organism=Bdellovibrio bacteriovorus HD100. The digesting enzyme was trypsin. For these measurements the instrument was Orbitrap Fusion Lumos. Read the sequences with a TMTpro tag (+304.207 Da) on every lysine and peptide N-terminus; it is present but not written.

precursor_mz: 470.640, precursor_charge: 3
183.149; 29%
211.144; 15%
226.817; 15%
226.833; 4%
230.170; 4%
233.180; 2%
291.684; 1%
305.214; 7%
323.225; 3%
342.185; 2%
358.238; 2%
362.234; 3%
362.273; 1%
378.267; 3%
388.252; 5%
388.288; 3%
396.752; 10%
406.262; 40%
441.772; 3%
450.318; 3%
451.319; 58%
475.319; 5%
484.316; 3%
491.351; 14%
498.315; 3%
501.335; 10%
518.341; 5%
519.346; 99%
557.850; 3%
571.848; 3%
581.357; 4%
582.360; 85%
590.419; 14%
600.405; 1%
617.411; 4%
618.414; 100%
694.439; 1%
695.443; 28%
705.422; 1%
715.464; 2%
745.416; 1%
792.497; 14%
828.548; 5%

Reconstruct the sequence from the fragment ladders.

Precursor at m/z 470.640 and 3+, hence neutral mass 1408.898 Da.

y fragments, read from the C-terminus, starting with one water and one proton (19.018):
y1 451.319: +432.301 = K(+304.21)
y2 582.360: +131.041 = M
y3 695.443: +113.083 = L/I
y4 792.497: +97.054 = P
Step from the last y ion to MH+: 617.41 = residues not identified by this step

b ladder (N-terminus first), start = proton (1.007):
b1 406.262: +405.255 = T with the terminal +304.21
b2 519.346: +113.084 = L/I
b3 618.414: +99.068 = V
b4 715.464: +97.050 = P
b5 828.548: +113.084 = L/I
Subtracting water and the last b ion from MH+: 563.35 = tentatively K(+304.21) + M, order unknown

Match = TLVPLMK, mass (calc.) = 1408.897 Da. The ladders do not distinguish L from I.

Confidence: confident, 99%
Fragment ions:
183.149 → PL-CO internal
211.144 → PL internal
291.684 → y2 2+
305.214 → tag ion
342.185 → PLM internal
378.267 → a1
396.752 → y4 2+
406.262 → b1
451.319 → y1
491.351 → a2
501.335 → b2-H2O
519.346 → b2
582.360 → y2
590.419 → a3
600.405 → b3-H2O
618.414 → b3
695.443 → y3
715.464 → b4
792.497 → y4
828.548 → b5